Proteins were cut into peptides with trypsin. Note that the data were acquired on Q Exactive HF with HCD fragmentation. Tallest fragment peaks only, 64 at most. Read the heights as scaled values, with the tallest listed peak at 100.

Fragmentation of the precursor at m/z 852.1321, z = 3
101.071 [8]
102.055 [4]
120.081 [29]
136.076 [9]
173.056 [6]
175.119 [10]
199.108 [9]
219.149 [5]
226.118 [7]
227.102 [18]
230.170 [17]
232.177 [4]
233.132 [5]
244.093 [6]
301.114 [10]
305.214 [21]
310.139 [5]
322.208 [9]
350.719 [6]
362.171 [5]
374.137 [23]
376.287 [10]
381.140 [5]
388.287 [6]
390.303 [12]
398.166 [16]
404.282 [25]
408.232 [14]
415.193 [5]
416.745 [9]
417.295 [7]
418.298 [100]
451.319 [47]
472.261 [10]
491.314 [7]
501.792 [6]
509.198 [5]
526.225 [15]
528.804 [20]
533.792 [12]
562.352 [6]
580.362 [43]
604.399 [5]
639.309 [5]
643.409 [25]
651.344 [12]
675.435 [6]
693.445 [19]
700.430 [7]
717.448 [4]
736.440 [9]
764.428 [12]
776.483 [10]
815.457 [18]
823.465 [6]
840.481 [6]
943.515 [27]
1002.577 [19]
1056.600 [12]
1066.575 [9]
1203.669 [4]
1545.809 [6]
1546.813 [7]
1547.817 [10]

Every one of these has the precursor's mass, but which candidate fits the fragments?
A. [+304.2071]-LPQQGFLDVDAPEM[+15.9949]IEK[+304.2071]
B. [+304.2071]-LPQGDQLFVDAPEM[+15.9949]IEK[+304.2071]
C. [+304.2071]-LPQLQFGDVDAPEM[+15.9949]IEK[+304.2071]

B fits best.

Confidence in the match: 0.99
Peak labels: 101.071 imm(Q), 102.055 imm(E), 120.081 imm(F), 173.056 int(GD), 199.108 int(PE-CO), 226.118 int(PQ), 227.102 int(PE), 244.093 int(DQ), 301.114 int(QGD), 305.214 whole tag, 362.171 int(FVD), 374.137 int(PEM[+15.9949]), 390.303 a1, 398.166 int(PQGD), 418.298 b1, 451.319 y1, 501.792 y6-CH4SO++, 526.225 int(PQGDQ), 533.792 y6++, 562.352 y2-H2O, 580.362 y2, 639.309 int(PQGDQL), 643.409 b3, 675.435 y3-H2O, 693.445 y3, 700.430 b4, 776.483 y4-CH4SO, 815.457 b5, 840.481 y4, 943.515 b6, 1002.577 y6-CH4SO, 1056.600 b7, 1066.575 y6, 1203.669 b8